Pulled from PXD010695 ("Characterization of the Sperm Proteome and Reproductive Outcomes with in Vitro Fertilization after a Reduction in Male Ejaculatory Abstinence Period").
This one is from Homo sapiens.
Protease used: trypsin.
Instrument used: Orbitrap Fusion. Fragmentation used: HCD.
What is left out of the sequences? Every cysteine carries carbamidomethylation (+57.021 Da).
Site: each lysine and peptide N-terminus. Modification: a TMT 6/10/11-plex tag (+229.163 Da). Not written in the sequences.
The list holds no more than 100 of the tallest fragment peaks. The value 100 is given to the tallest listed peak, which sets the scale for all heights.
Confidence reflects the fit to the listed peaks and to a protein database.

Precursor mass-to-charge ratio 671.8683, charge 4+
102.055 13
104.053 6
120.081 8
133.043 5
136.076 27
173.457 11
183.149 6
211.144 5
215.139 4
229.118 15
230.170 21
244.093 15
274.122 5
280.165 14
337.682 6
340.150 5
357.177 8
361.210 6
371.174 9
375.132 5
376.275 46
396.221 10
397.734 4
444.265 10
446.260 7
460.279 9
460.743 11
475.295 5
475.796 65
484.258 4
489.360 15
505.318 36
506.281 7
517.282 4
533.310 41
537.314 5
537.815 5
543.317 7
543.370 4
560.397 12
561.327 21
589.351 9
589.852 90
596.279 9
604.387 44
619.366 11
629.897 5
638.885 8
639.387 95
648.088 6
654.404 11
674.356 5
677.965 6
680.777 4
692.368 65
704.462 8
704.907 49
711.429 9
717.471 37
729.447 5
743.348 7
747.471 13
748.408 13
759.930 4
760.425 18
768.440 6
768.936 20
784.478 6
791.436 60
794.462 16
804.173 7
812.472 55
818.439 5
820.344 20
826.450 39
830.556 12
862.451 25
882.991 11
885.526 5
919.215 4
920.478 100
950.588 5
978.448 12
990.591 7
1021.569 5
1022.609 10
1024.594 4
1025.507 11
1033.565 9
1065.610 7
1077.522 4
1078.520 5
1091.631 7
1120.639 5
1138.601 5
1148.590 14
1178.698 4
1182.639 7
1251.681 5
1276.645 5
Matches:
1. MVTMVEIDQMVIDGCKK 99%
Formula: C107[13C]12H205N24[15N]3O33S4
Precursor error: +1.9 ppm
Intensity explained: 56%
Bond coverage: 14 of 16
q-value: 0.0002
From protein: Spermine synthase (SMS, P52788)
Residues whose order the peaks leave open: G14-K16
Marked peaks:
mz,ion
376.28,y1
950.59,y4
475.80,y4 2+
1065.61,y5
533.31,y5 2+
1178.70,y6
589.85,y6 2+
639.39,y7 2+
704.91,y8 2+
768.94,y9 2+
826.45,y10 2+
882.99,y11 2+
361.21,b1
460.28,b2
561.33,b3
692.37,b4
791.44,b5
920.48,b6
1033.57,b7
1148.59,b8
1276.65,b9
759.93,y9-H2O 2+
760.43,y9-NH3 2+
543.32,b3-H2O
674.36,b4-H2O
229.12,internal-VE
244.09,internal-DQ
357.18,internal-IDQ
375.13,internal-DQM
102.06,imm E
104.05,imm M
133.04,imm C(cam)
230.17,whole tag
Probable co-eluting peptide: DVPLGTPLCIIVEK, charge 3, m/z 671.40; its peaks: b2 444.27, y2 505.32, y3 604.39, b4 654.40, b5 711.43, y4 717.47, b6 812.47, y5 830.56, y6 990.59, b8 1022.61, b9 1182.64